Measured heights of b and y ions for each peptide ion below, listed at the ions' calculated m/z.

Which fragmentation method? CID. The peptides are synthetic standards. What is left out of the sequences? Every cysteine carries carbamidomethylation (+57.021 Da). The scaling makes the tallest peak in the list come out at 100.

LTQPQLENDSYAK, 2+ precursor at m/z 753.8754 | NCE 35
1393.659,1 [y12]  1360.638,2 [b12]  1292.612,2 [y11]  1289.601,1 [b11]  1164.553,100 [y10]  1126.537,1 [b10]  1067.500,2 [y9]  1039.505,2 [b9]
939.442,7 [y8]  924.479,1 [b8]  826.358,12 [y7]  810.436,2 [b7]  697.333,12 [y12(2+)]  697.315,12 [y6]  681.393,5 [b6]  646.810,19 [y11(2+)]
583.272,20 [y5]  582.780,20 [y10(2+)]  568.309,2 [b5]  534.254,1 [y9(2+)]  470.225,1 [y8(2+)]  468.245,3 [y4]  440.250,1 [b4]  413.682,1 [y7(2+)]
381.213,1 [y3]  349.161,1 [y6(2+)]  343.198,4 [b3]  218.150,1 [y2]  215.139,1 [b2]

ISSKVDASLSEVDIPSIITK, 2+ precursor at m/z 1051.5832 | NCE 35
1956.054,1 [b19]  1902.043,1 [y18]  1855.006,5 [b18]  1815.011,1 [y17]  1741.922,9 [b17]  1686.916,11 [y16]  1628.838,1 [b16]  1587.848,26 [y15]
1541.806,1 [b15]  1472.821,21 [y14]  1444.753,62 [b14]  1401.784,31 [y13]  1331.669,41 [b13]  1314.751,22 [y12]  1216.642,20 [b12]  1201.667,52 [y11]
1117.573,13 [b11]  1114.635,20 [y10]  995.041,6 [y19(2+)]  988.531,14 [b10]  985.593,20 [y9]  978.530,2 [b19(2+)]  951.525,6 [y18(2+)]  928.007,1 [b18(2+)]
908.009,10 [y17(2+)]  901.499,28 [b9]  886.524,34 [y8]  843.962,1 [y16(2+)]  814.923,3 [b16(2+)]  794.427,2 [y15(2+)]  788.415,10 [b8]  771.497,54 [y7]
771.406,54 [b15(2+)]  701.395,18 [y13(2+)]  701.383,18 [b7]  666.338,1 [b13(2+)]  658.413,100 [y6]  630.346,16 [b6]  561.361,2 [y5]  559.290,1 [b11(2+)]
515.319,11 [b5]  474.329,3 [y4]  416.250,3 [b4]  361.245,8 [y3]

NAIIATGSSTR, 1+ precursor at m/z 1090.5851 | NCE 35
976.542,93 [y10]  916.473,11 [b10]  905.505,67 [y9]  815.426,19 [b9]  792.421,80 [y8]  728.394,38 [b8]  679.337,44 [y7]  608.300,33 [y6]
584.340,29 [b6]  507.252,100 [y5]  483.293,40 [b5]  450.231,54 [y4]  412.255,52 [b4]  363.199,19 [y3]

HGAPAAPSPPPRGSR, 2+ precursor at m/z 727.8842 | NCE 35
1317.702,3 [y14]  1280.649,18 [b14]  1260.681,3 [y13]  1193.617,4 [b13]  1189.644,44 [y12]  1136.596,27 [b12]  1092.591,6 [y11]  1021.554,23 [y10]
980.495,5 [b11]  950.517,83 [y9]  853.464,11 [y8]  786.389,1 [b9]  766.432,62 [y7]  689.337,52 [b8]  669.379,24 [y6]  659.355,58 [y14(2+)]
640.828,21 [b14(2+)]  630.844,79 [y13(2+)]  602.305,6 [b7]  597.312,17 [b13(2+)]  595.325,100 [y12(2+)]  572.326,9 [y5]  546.799,8 [y11(2+)]  511.281,11 [y10(2+)]
505.252,62 [b6]  475.762,11 [y9(2+)]  442.225,5 [b10(2+)]  434.215,17 [b5]  427.236,5 [y8(2+)]  363.178,5 [b4]  345.172,4 [b8(2+)]  319.172,20 [y3]
266.125,36 [b3]  262.151,6 [y2]

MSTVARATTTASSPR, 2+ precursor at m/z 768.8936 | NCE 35
1362.668,11 [b14]  1318.707,4 [y13]  1265.615,54 [b13]  1217.660,2 [y12]  1178.583,24 [b12]  1091.551,26 [b11]  1047.554,8 [y10]  1020.514,15 [b10]
919.467,16 [b9]  891.453,100 [y9]  820.416,37 [y8]  818.419,13 [b8]  719.368,36 [y7]  717.371,11 [b7]  703.373,26 [y14(2+)]  659.857,25 [y13(2+)]
646.334,29 [b6]  633.311,13 [b13(2+)]  618.321,33 [y6]  609.333,23 [y12(2+)]  589.795,10 [b12(2+)]  559.799,21 [y11(2+)]  546.279,3 [b11(2+)]  524.281,17 [y10(2+)]
517.273,47 [y5]  490.233,6 [b5]  460.237,11 [b9(2+)]  446.236,13 [y4]  446.230,13 [y9(2+)]  419.196,7 [b4]  360.188,4 [y7(2+)]  359.204,17 [y3]
359.189,17 [b7(2+)]  320.127,6 [b3]  272.172,20 [y2]  219.080,1 [b2]

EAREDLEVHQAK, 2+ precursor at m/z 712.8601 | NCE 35
1278.607,2 [b11]  1224.633,1 [y10]  1207.570,10 [b10]  1079.512,36 [b9]  1068.532,4 [y9]  942.453,48 [b8]  939.489,4 [y8]  843.384,42 [b7]
824.462,26 [y7]  714.342,1 [b6]  648.339,89 [y11(2+)]  639.807,57 [b11(2+)]  604.289,100 [b10(2+)]  601.258,38 [b5]  582.336,27 [y5]  540.259,29 [b9(2+)]
534.770,1 [y9(2+)]  486.231,3 [b4]  483.267,18 [y4]  471.730,1 [b8(2+)]  470.248,1 [y8(2+)]  422.196,1 [b7(2+)]  412.735,1 [y7(2+)]  357.188,3 [b3]
356.193,1 [y6(2+)]  346.208,8 [y3]  218.150,2 [y2]  201.087,1 [b2]

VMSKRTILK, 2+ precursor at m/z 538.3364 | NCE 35
976.597,3 [y8]  929.560,64 [b8]  845.557,48 [y7]  816.476,30 [b7]  758.525,6 [y6]  703.392,4 [b6]  630.430,15 [y5]  602.344,5 [b5]
488.802,43 [y8(2+)]  474.329,100 [y4]  465.284,22 [b8(2+)]  446.243,3 [b4]  423.282,35 [y7(2+)]  408.742,6 [b7(2+)]  379.766,2 [y6(2+)]  373.281,3 [y3]
352.200,1 [b6(2+)]  318.148,2 [b3]  260.197,12 [y2]  231.116,8 [b2]

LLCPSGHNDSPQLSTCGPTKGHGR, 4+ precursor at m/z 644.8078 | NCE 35
1175.524,1 [y22(2+)]  1157.548,1 [y11]  1104.512,1 [b21(2+)]  1081.473,3 [b10]  1070.516,1 [y10]  1011.954,1 [b19(2+)]  994.441,1 [b9]  969.468,1 [y9]
961.430,1 [b18(2+)]  906.426,1 [y17(2+)]  884.393,1 [b16(2+)]  879.414,1 [b8]  849.405,2 [y16(2+)]  809.438,1 [y8]  804.378,1 [b15(2+)]  801.371,1 [b23(3+)]
791.891,4 [y15(2+)]  784.019,94 [y22(3+)]  782.364,1 [b22(3+)]  765.371,1 [b7]  753.854,1 [b14(2+)]  752.416,1 [y7]  748.375,6 [y14(2+)]  736.677,1 [b21(3+)]
730.675,100 [y21(3+)]  717.670,1 [b20(3+)]  710.338,3 [b13(2+)]  698.324,1 [y20(3+)]  669.313,2 [y19(3+)]  655.363,1 [y6]  653.796,1 [b12(2+)]  650.306,1 [y18(3+)]
635.820,18 [y12(2+)]  628.312,3 [b6]  604.620,2 [y17(3+)]  589.767,2 [b11(2+)]  579.278,10 [y11(2+)]  571.291,2 [b5]  566.606,2 [y16(3+)]  554.316,1 [y5]
541.240,5 [b10(2+)]  535.762,4 [y10(2+)]  528.263,3 [y15(3+)]  499.253,19 [y14(3+)]  497.724,1 [b9(2+)]  485.238,2 [y9(2+)]  484.259,1 [b4]  440.211,1 [b8(2+)]
426.221,1 [y4]  424.216,1 [y12(3+)]  405.222,1 [y8(2+)]  387.206,12 [b3]  386.521,1 [y11(3+)]  383.189,1 [b7(2+)]  376.712,1 [y7(2+)]  369.199,1 [y3]
357.510,1 [y10(3+)]  328.185,1 [y6(2+)]  323.828,1 [y9(3+)]  270.484,1 [y8(3+)]  251.477,1 [y7(3+)]  232.140,6 [y2]  227.175,5 [b2]  219.126,1 [y6(3+)]

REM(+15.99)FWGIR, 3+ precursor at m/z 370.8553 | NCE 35
823.356,1 [b6]  766.334,1 [b5]  678.372,2 [y5]  580.255,41 [b4]  531.304,16 [y4]  477.729,1 [y7(2+)]  468.723,1 [b7(2+)]  433.186,19 [b3]
413.207,1 [y6(2+)]  412.181,4 [b6(2+)]  383.671,92 [b5(2+)]  345.224,100 [y3]  339.690,5 [y5(2+)]  290.631,2 [b4(2+)]  288.203,4 [y2]  286.151,3 [b2]
266.156,9 [y4(2+)]  217.097,4 [b3(2+)]  175.119,2 [y1]  173.116,1 [y3(2+)]

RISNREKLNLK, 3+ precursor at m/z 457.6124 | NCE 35
1214.722,1 [y10]  1101.637,1 [y9]  900.562,1 [y7]  884.506,1 [b7]  756.411,1 [b6]  744.461,2 [y6]  627.369,2 [b5]  615.419,3 [y5]
612.862,100 [b10(2+)]  607.864,4 [y10(2+)]  556.320,41 [b9(2+)]  551.322,3 [y9(2+)]  507.806,4 [y8(2+)]  499.299,10 [b8(2+)]  487.324,3 [y4]  471.267,2 [b4]
442.757,15 [b7(2+)]  378.709,8 [b6(2+)]  374.240,4 [y3]  372.734,1 [y6(2+)]  357.224,2 [b3]  314.188,11 [b5(2+)]  270.192,1 [b2]  260.197,5 [y2]
244.166,1 [y4(2+)]  236.137,1 [b4(2+)]  179.116,1 [b3(2+)]  147.113,7 [y1]

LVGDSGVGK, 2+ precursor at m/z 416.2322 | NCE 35
718.373,4 [y8]  685.352,1 [b8]  628.330,1 [b7]  619.305,100 [y7]  562.283,2 [y6]  529.262,1 [b6]  472.240,1 [b5]  447.256,2 [y5]
385.208,2 [b4]  360.224,1 [y4]  359.690,1 [y8(2+)]  310.156,1 [y7(2+)]  303.203,1 [y3]  270.181,1 [b3]  224.132,1 [y5(2+)]  213.160,28 [b2]
204.134,1 [y2]  147.113,1 [y1]

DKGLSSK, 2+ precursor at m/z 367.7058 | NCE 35
619.377,1 [y6]  588.299,4 [b6]  501.267,13 [b5]  491.282,100 [y5]  434.261,6 [y4]  414.235,4 [b4]  321.177,10 [y3]  310.192,77 [y6(2+)]
251.137,1 [b5(2+)]  246.145,1 [y5(2+)]  244.129,9 [b2]  234.145,3 [y2]  147.113,4 [y1]

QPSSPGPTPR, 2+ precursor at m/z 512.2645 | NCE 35
895.463,1 [y9]  849.410,1 [b9]  798.410,3 [y8]  752.357,1 [b8]  711.378,2 [y7]  651.310,1 [b7]  624.346,100 [y6]  554.257,1 [b6]
527.294,8 [y5]  497.235,1 [b5]  470.272,12 [y4]  448.235,1 [y9(2+)]  400.183,7 [b4]  399.709,7 [y8(2+)]  373.219,2 [y3]  356.193,8 [y7(2+)]
313.151,26 [b3]  312.677,26 [y6(2+)]  272.172,26 [y2]  264.150,1 [y5(2+)]  226.119,1 [b2]  175.119,2 [y1]